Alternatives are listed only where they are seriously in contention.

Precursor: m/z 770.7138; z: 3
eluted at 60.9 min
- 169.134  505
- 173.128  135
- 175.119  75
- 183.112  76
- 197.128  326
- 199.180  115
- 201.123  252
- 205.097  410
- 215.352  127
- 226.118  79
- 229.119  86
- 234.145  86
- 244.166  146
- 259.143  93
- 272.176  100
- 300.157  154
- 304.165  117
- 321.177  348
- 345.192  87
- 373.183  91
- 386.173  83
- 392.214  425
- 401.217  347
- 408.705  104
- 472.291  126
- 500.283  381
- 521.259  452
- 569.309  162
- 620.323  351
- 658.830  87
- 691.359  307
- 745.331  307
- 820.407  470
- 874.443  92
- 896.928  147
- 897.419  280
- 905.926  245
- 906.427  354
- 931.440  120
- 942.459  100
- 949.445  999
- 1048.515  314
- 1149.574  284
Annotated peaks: 169.134 VP-CO internal, 173.128 TV-CO internal, 183.112 TV-H2O internal, 197.128 VP internal, 201.123 TV internal, 205.097 b2, 226.118 PAG internal, 229.119 VE internal, 234.145 y2, 300.157 EAV internal, 304.165 b3, 321.177 y3, 392.214 y4, 401.217 b4, 472.291 a5, 500.283 b5, 521.259 y5, 569.309 PVPAGF internal, 620.323 y6, 691.359 y7, 820.407 y8, 896.928 y18-H2O(2+), 897.419 y18-NH3(2+), 905.926 y18(2+), 906.427 y18(2+)+i, 931.440 y9-H2O, 949.445 y9, 1048.515 y10, 1149.574 y11
Peptide: FGVPVPAGFAAM[Oxidation]TVEEAVEASSK
Reliability: 99%
Calculated mass: 2309.1249 Da
Precursor error: -2.3 ppm
Explained intensity: 84%
Cleavages seen: 14 of 22
Order not fixed by the main ion series: F1-G2, P6-M12, S22-K23

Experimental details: Sample conditions: organism: biofilm bacterial community (Sphingomonas, Caulobacter, Acidovorax); material: biofilm scraped from pool wall; setting: storage pool for radioactive materials in a nuclear facility. Cleavage enzyme: trypsin. Run on Q Exactive HF.